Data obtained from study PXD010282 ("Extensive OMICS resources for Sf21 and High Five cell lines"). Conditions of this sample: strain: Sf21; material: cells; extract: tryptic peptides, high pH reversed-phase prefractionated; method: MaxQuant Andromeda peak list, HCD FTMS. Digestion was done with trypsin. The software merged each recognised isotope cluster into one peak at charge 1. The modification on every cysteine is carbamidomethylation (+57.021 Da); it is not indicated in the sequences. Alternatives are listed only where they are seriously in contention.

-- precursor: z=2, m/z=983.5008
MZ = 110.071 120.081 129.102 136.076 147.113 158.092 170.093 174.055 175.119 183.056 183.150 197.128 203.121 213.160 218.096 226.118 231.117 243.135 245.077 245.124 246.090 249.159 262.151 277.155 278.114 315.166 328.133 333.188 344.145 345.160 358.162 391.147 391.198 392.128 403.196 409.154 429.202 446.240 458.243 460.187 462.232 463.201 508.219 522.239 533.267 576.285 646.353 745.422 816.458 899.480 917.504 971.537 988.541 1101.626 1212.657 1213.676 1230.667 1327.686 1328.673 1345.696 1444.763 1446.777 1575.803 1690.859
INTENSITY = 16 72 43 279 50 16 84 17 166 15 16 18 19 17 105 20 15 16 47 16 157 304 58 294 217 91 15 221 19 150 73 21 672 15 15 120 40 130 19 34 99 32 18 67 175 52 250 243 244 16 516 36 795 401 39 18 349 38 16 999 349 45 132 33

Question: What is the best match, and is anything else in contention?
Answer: LYNMVDELATAVLAEASR
How sure: 0.99

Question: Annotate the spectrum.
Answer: 136.076 is Y immonium, 158.092 is y1-NH3, 175.119 is y1, 203.121 is internal-MV-CO, 213.160 is internal-VL, 218.096 is internal-NM-CO, 231.117 is internal-MV, 243.135 is internal-EL, 245.077 is internal-DE, 245.124 is y2-NH3, 246.090 is internal-NM, 249.159 is a2, 262.151 is y2, 277.155 is b2, 278.114 is internal-YN, 333.188 is y3, 344.145 is internal-VDE, 345.160 is internal-NMV, 358.162 is internal-DEL, 391.198 is b3, 409.154 is internal-YNM, 460.187 is internal-NMVD, 462.232 is y4, 508.219 is internal-YNMV, 522.239 is b4, 533.267 is y5, 646.353 is y6, 745.422 is y7, 816.458 is y8, 917.504 is y9, 988.541 is y10, 1101.626 is y11, 1212.657 is y12-H2O, 1230.667 is y12, 1327.686 is y13-H2O, 1328.673 is y13-NH3, 1345.696 is y13, 1444.763 is y14, 1575.803 is y15

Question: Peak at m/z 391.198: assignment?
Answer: The peak at m/z 391.198 is the ion b3, which here means the first 3 residues (LYN), charge 1+.

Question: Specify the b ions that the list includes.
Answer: b2, b3 and b4.